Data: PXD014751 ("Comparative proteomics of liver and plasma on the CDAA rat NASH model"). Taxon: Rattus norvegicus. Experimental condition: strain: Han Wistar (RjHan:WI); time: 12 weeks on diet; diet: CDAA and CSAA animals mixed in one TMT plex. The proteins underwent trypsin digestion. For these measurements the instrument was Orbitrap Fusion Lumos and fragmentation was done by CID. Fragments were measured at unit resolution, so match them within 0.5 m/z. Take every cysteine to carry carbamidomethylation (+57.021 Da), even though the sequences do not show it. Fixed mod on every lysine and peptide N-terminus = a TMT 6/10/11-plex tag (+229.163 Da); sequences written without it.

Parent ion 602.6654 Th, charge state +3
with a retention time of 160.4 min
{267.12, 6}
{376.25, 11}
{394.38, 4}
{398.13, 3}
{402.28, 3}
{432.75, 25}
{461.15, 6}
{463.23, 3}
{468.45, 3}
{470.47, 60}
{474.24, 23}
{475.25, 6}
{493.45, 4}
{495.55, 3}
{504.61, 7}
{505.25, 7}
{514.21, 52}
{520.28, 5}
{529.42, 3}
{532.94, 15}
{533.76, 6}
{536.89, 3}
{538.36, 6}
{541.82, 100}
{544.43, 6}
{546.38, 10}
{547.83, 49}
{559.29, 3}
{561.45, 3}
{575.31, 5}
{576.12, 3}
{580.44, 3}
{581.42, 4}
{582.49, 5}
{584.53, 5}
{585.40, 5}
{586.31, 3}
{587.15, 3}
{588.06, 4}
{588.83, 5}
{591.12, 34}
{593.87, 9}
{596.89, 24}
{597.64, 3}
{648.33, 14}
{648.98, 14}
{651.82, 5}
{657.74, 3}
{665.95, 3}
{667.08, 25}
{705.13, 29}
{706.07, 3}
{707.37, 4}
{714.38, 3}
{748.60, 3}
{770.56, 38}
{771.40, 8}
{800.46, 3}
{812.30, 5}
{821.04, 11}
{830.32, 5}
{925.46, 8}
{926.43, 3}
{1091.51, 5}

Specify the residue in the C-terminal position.
F = phenylalanine.

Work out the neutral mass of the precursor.
1804.974 Da, found by subtracting 1.00728 from the m/z and multiplying the difference by 3.

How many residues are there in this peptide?
Length: 11 residues.

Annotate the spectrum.
y2 = 267.12 | y3 = 398.13 | y9^2 = 667.08 | b2 = 474.24 | b6^2 = 591.12 | b7^2 = 648.33 | b7^3 = 432.75 | b8^2 = 705.13 | b8^3 = 470.47 | b9^2 = 770.56 | b9^3 = 514.21 | b10^2 = 821.04 | b10^3 = 547.83 | a3 = 559.29 | y7^2 or b5^2 = 541.82 | precursor-H2O^3 = 596.89 | b2 M+1 = 475.25

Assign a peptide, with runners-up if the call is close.
EDIHKVDIMTF
Assignment confidence: 0.99

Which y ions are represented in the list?
y2, y3 and y9.

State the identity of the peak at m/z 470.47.
The peak at m/z 470.47 is assigned to b8^3, which represents the first 8 residues (EDIHKVDI), charge 3+.

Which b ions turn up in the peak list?
b2, b6, b7, b8, b9 and b10.